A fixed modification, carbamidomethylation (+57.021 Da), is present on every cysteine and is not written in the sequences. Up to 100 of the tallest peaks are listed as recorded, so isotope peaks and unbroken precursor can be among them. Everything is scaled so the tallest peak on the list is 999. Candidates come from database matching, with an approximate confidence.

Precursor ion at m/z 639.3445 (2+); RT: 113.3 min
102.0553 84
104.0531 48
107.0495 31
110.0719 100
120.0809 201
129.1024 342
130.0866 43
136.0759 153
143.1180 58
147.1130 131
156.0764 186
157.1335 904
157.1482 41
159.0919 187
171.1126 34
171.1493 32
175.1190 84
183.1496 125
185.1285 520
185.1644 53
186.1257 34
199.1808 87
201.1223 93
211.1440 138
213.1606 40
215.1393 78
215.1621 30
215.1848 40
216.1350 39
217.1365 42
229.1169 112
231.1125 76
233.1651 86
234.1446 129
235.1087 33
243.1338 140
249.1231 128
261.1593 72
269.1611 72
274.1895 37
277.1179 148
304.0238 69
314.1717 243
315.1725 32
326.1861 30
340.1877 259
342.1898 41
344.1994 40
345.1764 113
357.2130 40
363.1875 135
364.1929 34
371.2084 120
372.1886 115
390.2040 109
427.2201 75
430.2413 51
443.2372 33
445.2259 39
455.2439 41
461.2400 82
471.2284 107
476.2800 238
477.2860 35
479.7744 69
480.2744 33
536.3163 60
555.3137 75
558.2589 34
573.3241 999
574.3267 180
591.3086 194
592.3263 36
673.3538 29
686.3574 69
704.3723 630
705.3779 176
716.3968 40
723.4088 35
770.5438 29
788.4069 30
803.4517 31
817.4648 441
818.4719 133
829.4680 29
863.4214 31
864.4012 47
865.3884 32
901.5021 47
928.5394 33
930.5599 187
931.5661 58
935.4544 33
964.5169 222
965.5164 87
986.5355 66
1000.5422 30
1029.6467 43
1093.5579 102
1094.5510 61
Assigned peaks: 102.0553 imm(E), 104.0531 imm(M), 120.0809 imm(F), 129.1024 y(1)-H2O, 130.0866 y(1)-NH3, 147.1130 y(1), 157.1335 a(2), 183.1496 internal PL-CO, 185.1285 b(2), 211.1440 internal PL, 215.1393 internal LE-CO, 216.1350 y(2)-H2O, 233.1651 internal FI-CO, 234.1446 y(2), 243.1338 internal LE, 249.1231 internal EF-CO, 261.1593 internal FI, 277.1179 internal EF, 314.1717 b(3), 315.1725 b(3) isotope, 340.1877 internal PLE, 345.1764 y(3)-H2O, 363.1875 y(3), 364.1929 y(3) isotope, 390.2040 internal LEF, 427.2201 internal PLES, 461.2400 b(4), 471.2284 internal MPLE, 555.3137 y(5)-H2O, 573.3241 y(5), 574.3267 y(5) isotope, 686.3574 y(6)-H2O, 704.3723 y(6), 705.3779 y(6) isotope, 964.5169 y(8), 965.5164 y(8) isotope, 1093.5579 y(9)
Candidate sequences:
1) ALEFIMPLESK, confident, 99%
PTMs: none
Share of listed intensity explained: 61%
Bonds covered: 8 of 10
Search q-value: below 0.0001
Measured neutral mass: 1276.674 Da
Stretches of unproven order: A1-L2, P7-L8
Likely co-fragmented peptide: KVEMGKDVVILLDSITR, charge 3, m/z 639.37; its peaks: 175.1190 y(1), 357.2130 b(3), 476.2800 y(4), 591.3086 y(5), 930.5599 y(8), 986.5355 b(9)

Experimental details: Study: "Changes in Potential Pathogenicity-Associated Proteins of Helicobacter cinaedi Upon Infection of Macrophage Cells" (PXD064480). The material is from Helicobacter cinaedi CCUG 18818 = ATCC BAA-847. Sample details: strain: ATCC BAA-847. The peptides result from digestion with trypsin. Measured on Q Exactive HF.